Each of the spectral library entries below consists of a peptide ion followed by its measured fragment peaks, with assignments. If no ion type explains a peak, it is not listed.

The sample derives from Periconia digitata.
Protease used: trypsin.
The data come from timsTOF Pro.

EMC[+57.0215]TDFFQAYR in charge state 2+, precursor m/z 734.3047
'338.178': 10 (y(2))
'537.270': 12 (y(4))
'637.193': 18 (b(5))
'669.781': 14 (y(10)++)
'684.346': 67 (y(5))
'831.403': 52 (y(6))
'946.434': 34 (y(7))
'1047.482': 100 (y(8))
'1207.527': 65 (y(9))
Probability correct: 0.99